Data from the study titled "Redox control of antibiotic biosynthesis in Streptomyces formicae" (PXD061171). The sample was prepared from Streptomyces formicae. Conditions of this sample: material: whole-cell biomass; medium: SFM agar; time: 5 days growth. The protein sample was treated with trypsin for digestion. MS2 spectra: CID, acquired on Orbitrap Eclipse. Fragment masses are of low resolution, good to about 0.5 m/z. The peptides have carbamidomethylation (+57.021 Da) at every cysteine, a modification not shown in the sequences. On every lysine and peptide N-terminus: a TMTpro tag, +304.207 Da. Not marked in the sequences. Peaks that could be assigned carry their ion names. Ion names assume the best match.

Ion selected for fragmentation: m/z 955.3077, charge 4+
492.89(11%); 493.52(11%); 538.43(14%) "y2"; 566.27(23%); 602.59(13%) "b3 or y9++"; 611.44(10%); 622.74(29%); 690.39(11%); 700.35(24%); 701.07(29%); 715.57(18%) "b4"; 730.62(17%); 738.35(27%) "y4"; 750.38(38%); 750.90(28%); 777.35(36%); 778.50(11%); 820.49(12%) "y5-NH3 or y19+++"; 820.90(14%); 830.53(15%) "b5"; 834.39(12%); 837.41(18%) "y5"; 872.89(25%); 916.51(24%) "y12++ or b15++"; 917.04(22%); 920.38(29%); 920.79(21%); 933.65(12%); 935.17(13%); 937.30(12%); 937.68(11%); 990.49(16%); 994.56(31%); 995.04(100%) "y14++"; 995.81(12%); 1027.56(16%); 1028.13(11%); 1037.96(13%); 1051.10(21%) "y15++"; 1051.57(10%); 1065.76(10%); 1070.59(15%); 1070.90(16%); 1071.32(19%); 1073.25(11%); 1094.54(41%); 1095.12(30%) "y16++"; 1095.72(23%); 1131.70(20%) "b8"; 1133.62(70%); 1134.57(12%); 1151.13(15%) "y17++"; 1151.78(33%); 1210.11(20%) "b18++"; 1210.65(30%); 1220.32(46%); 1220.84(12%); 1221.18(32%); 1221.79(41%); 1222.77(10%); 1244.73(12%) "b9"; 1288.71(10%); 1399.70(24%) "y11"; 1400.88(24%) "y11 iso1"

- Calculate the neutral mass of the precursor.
  The m/z less the proton mass (1.00728), all multiplied by 4, is 3817.202 Da.

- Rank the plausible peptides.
  1) VVVLDTAELDSAISLGVKPVGATHVEASK, 99%